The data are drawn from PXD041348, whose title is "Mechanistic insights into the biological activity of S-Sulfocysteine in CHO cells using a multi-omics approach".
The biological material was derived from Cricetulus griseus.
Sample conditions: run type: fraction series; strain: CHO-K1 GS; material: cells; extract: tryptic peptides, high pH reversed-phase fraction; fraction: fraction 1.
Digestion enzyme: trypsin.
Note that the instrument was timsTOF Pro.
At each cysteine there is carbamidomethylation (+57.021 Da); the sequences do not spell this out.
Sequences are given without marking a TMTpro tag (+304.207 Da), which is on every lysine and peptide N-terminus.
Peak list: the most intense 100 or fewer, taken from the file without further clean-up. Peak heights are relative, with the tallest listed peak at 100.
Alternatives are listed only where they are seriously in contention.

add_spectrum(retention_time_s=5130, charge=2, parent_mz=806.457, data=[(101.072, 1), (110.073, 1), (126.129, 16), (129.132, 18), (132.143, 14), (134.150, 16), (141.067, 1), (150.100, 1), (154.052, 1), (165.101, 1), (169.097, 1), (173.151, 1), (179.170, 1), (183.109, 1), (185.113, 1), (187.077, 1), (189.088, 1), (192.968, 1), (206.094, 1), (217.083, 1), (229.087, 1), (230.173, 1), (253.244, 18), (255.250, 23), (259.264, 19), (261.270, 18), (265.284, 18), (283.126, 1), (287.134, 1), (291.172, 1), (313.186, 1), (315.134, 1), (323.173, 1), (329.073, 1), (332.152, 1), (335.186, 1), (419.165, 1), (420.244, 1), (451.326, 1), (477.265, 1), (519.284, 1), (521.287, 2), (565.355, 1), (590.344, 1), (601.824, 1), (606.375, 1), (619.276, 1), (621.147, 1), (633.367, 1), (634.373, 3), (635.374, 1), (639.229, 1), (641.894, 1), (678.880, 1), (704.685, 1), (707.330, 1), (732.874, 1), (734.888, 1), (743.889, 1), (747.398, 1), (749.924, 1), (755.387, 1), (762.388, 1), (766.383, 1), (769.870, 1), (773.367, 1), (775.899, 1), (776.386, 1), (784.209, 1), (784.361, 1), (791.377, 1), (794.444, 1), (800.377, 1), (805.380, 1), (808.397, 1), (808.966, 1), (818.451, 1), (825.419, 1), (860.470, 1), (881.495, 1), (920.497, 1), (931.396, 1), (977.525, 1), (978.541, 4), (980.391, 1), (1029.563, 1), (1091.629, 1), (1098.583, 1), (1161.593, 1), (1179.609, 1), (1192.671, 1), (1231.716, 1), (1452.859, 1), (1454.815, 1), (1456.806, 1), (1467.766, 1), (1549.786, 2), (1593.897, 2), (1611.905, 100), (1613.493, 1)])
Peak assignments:
- 1611.905: p
- 129.132: reporter
- 126.129: reporter
- 134.150: reporter
- 132.143: reporter
- 978.541: y6
- 634.373: b3
- 521.287: b2
- 451.326: y1
- 606.375: a3
- 420.244: b1
- 1091.629: y7
- 818.451: b5
- 1192.671: y8
- 794.444: y4
- 881.495: y5
- 635.374: b3 isotope
- 1161.593: b8
Best match: DTLPSEVDK
ID confidence: possible, 60%
Not ruled out: none
Measured neutral mass: 1610.899 Da